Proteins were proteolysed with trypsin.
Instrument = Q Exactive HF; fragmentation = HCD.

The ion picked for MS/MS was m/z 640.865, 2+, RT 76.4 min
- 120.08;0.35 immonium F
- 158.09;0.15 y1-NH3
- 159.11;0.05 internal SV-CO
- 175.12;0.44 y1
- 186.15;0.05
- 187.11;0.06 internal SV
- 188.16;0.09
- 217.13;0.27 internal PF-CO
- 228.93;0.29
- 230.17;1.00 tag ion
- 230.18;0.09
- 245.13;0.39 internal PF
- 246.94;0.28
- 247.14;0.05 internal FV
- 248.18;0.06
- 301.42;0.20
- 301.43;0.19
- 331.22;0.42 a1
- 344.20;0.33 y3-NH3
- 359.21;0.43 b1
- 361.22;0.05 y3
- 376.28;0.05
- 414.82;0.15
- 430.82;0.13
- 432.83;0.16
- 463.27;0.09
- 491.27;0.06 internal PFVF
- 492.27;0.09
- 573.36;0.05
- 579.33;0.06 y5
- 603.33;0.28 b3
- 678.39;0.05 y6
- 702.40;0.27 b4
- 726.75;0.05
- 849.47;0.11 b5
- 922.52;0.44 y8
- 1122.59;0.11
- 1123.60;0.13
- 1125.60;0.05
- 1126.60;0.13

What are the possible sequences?
(tmt)-EPFVFASVR
Assignment confidence: secure, 99%

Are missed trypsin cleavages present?
Count: 0.

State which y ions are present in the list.
y1, y3, y5, y6 and y8.

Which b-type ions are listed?
b1, b3, b4 and b5.

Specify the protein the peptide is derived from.
Neurochondrin (Ncdn, Q9Z0E0), residues 389 to 397.